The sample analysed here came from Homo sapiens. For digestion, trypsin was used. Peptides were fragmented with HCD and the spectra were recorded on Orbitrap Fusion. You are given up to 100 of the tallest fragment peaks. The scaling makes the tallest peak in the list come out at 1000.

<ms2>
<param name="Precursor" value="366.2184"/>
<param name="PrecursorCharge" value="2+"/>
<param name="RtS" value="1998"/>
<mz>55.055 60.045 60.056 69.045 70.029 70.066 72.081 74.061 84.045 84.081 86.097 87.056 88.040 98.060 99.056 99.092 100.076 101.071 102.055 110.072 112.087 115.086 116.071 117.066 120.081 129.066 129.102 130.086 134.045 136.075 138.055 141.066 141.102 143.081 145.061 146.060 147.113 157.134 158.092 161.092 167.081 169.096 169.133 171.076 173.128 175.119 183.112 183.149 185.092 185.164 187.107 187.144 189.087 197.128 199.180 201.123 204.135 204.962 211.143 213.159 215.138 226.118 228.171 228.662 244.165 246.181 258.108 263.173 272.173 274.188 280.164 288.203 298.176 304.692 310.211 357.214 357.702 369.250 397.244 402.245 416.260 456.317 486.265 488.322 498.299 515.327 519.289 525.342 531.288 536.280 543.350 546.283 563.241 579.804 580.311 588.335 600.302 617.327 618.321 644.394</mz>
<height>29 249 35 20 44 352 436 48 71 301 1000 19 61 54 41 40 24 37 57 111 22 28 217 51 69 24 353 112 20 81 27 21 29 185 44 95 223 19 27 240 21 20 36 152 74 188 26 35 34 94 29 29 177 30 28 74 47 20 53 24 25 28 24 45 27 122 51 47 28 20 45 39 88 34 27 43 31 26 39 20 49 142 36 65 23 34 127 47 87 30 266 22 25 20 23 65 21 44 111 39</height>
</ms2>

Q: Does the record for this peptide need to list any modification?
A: No modifications to list.

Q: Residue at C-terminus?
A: Lysine, i.e. K.

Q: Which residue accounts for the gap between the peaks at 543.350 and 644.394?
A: Subtraction gives 101.044, which matches the residue mass of threonine (T) (101.048).

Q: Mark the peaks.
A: y(1) +K at 147.113, y(2) +V at 246.181, y(4) +PI at 456.317, y(4)++ at 228.662, y(5) +S at 543.350, y(6) +T at 644.394, b(2) +ST at 189.087, y(1)-H2O at 129.102, y(1)-NH3 at 130.086, y(2)-H2O at 228.171, y(5)-H2O at 525.342, y(5)-H2O++ at 263.173, b(2)-H2O at 171.076, b(3)-H2O at 258.108, a(1) at 60.045, a(2) at 161.092, parent-H2O++ at 357.214, parent-NH3++ at 357.702, SP-H2O internal at 167.081, PI-CO internal at 183.149, SP internal at 185.092, IV-CO internal at 185.164, PI internal at 211.143, IV internal at 213.159, SPI-H2O internal at 280.164, SPI internal at 298.176, PIV internal at 310.211, SPIV internal at 397.244, immonium P at 70.066, immonium V at 72.081, immonium T at 74.061, immonium K-NH3 at 84.081, immonium L/I at 86.097

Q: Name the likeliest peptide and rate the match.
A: STSPIVK, 95%

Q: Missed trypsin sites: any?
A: No missed cleavages.

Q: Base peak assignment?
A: m/z 86.097 represents immonium L/I, namely the immonium ion of leucine or isoleucine.

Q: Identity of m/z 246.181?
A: Assignment for m/z 246.181: y(2), i.e. the last 2 residues (VK), charge 1+.

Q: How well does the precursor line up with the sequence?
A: theoretical_mz=366.2185; error=-0.4 ppm.